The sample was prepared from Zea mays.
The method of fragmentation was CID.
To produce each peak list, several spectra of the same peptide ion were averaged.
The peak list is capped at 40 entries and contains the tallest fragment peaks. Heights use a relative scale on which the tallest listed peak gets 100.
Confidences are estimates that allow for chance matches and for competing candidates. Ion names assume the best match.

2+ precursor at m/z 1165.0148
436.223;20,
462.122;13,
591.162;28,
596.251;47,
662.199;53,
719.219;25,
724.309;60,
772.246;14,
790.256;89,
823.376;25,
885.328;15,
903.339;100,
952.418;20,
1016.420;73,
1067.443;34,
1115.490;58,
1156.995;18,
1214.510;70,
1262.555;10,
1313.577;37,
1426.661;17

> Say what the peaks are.
436.223 [y4+], 596.251 [y5+ +C(+57.02)], 724.309 [y6+ +Q], 823.376 [y7+ +V], 952.418 [y8+ +E], 1067.443 [y9+ +D], 1214.510 [y10+ +F], 1313.577 [y11+ +V], 1426.661 [y12+ +L], 462.122 [b4+], 591.162 [b5+ +E], 662.199 [b6+ +A], 719.219 [b7+ +G], 790.256 [b8+ +A], 903.339 [b9+ +L], 1016.420 [b10+ +L], 1115.490 [b11+ +V], 1262.555 [b12+ +F], 772.246 [b8-H2O+], 885.328 [b9-H2O+]

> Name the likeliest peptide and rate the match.
#1 DAC(+57.02)DEAGALLVFDEVQC(+57.02)GFGR [99%]

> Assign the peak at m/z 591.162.
m/z 591.162 is due to b5+, that is, the first 5 residues (DACDE), charge 1+.